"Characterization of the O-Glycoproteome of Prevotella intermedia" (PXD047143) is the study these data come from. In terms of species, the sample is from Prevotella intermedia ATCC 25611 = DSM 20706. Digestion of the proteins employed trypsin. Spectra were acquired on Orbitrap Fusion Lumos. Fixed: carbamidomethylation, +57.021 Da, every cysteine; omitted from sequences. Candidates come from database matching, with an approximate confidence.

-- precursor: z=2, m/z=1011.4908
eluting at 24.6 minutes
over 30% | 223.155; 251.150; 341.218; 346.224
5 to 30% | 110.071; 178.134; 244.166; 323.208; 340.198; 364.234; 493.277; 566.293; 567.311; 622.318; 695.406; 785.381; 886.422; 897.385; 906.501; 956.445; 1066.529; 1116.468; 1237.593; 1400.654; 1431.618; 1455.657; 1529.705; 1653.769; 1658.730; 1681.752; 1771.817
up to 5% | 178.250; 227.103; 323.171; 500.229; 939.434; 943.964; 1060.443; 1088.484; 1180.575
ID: HLIEEYGNCPNKPEPPK, confident
Calculated monoisotopic mass: 2020.9677 Da
Precursor mass error: -0.3 ppm
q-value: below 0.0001
Neutral mass: 2020.967 Da
Order not shown by the fragments: H1-L2, P10-N11, P13-E14, P16-K17
Assigned peaks:
mz,ion
244.166,y2
341.218,y3
567.311,y5
695.406,y6
906.501,y8
1066.529,y9
1180.575,y10
1237.593,y11
1400.654,y12
1529.705,y13
1658.730,y14
1771.817,y15
886.422,y15++
251.150,b2
364.234,b3
493.277,b4
622.318,b5
785.381,b6
956.445,b8
1116.468,b9
1455.657,b12
1681.752,b14
323.208,y3-H2O
346.224,b3-H2O
939.434,b8-NH3
223.155,a2
1088.484,a9
1653.769,a14
227.103,internal PE
340.198,internal PNK
500.229,internal CPNK
566.293,internal PNKPE
110.071,Imm-H